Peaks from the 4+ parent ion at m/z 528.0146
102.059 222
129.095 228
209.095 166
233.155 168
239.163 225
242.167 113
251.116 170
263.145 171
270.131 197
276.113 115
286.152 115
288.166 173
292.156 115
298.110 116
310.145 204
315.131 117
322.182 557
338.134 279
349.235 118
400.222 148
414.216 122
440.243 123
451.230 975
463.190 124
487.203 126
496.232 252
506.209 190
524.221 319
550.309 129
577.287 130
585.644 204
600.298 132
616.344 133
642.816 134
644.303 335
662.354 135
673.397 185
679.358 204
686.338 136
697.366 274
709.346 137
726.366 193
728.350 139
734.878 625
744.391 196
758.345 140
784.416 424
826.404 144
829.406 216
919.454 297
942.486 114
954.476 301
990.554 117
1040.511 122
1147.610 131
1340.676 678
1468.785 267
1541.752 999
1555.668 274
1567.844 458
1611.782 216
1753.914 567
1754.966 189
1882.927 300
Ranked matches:
* EPEWVKTEREQFVEFR (confident, 99%)
Modified residues: none | Formula: C96H141N25O29 | Precursor error: -1.6 ppm | Matched intensity: 54% | Backbone bonds with an ion: 11 of 15 | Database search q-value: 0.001 | Species: Homo sapiens | Residues whose order the peaks leave open: E1-P2, T7-R9, F15-R16
Peak annotations:
102.059 222 a1
129.095 228 n/a
209.095 166 b2-18
233.155 168 n/a
239.163 225 n/a
242.167 113 n/a
251.116 170 n/a
263.145 171 n/a
270.131 197 n/a
276.113 115 n/a
286.152 115 internal WV
288.166 173 n/a
292.156 115 n/a
298.110 116 n/a
310.145 204 n/a
315.131 117 n/a
322.182 557 y2
338.134 279 b3-18
349.235 118 n/a
400.222 148 n/a
414.216 122 internal REQ
440.243 123 n/a
451.230 975 y3
463.190 124 n/a
487.203 126 n/a
496.232 252 n/a
506.209 190 n/a
524.221 319 b4-18
550.309 129 y4
577.287 130 n/a
585.644 204 n/a
600.298 132 n/a
616.344 133 n/a
642.816 134 b10^2
644.303 335 n/a
662.354 135 n/a
673.397 185 n/a
679.358 204 y5-18
686.338 136 n/a
697.366 274 y5
709.346 137 n/a
726.366 193 y11-17^2
728.350 139 n/a
734.878 625 y11^2
744.391 196 n/a
758.345 140 n/a
784.416 424 y12^2
826.404 144 n/a
829.406 216 n/a
919.454 297 n/a
942.486 114 n/a
954.476 301 y7
990.554 117 n/a
1040.511 122 n/a
1147.610 131 n/a
1340.676 678 y10
1468.785 267 y11
1541.752 999 b12-18
1555.668 274 n/a
1567.844 458 y12
1611.782 216 n/a
1753.914 567 y13
1754.966 189 n/a
1882.927 300 y14

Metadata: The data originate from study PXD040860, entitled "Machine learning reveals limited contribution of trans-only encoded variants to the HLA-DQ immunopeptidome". The biological material was derived from Homo sapiens. The sample: run type: fraction series; strain: IHW09093; material: HLA-homozygous B lymphoblastoid cells; medium: RPMI with 15% fetal bovine serum and sodium pyruvate; extract: HLA-DQ-bound peptides (SPVL3 antibody affinity eluate); fraction: RP-HPLC fraction 22. Data were acquired on peptides that had not been treated with a protease. Instrument used: TripleTOF 5600.